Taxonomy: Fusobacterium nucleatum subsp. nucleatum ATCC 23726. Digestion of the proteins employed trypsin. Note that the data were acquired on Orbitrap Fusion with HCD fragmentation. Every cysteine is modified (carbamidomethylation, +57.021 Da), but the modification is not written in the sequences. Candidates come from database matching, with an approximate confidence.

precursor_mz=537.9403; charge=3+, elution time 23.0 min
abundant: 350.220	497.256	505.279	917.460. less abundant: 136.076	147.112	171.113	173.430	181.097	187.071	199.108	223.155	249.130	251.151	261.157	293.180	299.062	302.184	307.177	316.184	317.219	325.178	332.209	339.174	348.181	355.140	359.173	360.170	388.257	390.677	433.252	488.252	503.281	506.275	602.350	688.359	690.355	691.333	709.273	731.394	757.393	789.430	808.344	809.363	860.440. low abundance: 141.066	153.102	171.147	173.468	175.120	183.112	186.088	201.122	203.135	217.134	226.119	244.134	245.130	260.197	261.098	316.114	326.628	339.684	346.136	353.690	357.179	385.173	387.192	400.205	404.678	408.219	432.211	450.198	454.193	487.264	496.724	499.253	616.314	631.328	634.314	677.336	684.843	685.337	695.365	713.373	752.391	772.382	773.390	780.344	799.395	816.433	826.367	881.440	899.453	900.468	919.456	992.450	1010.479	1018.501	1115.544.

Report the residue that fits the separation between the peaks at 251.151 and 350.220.
Gap: 99.069 | Match: valine (V) | Residue mass: 99.068

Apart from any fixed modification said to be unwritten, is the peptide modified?
Yes, the peptide is modified: oxidation on M4.

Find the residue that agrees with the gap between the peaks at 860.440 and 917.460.
Subtraction gives 57.020, which matches the residue mass of glycine (G) (57.021).

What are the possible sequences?
HLVM[Oxidation]PTGEEVDAGIK (near certain)

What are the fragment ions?
147.112 y1 | 171.113 GI internal | 181.097 PT-H2O internal | 187.071 GE internal | 199.108 PT internal | 223.155 a2 | 249.130 b4(2+) | 251.151 b2 | 260.197 y2 | 316.114 GEE internal | 317.219 y3 | 332.209 b3-H2O | 339.174 b6-H2O(2+) | 348.181 b6(2+) | 350.220 b3 | 357.179 DAGI internal | 385.173 PTGE internal | 388.257 y4 | 432.211 b8-H2O(2+) | 496.724 b9-H2O(2+) | 497.256 b4 | 503.281 y5 | 602.350 y6 | 677.336 b6-H2O | 695.365 b6 | 713.373 y7-H2O | 731.394 y7 | 860.440 y8 | 899.453 y9-H2O | 917.460 y9 | 992.450 b9-H2O | 1010.479 b9 | 1018.501 y10 | 1115.544 y11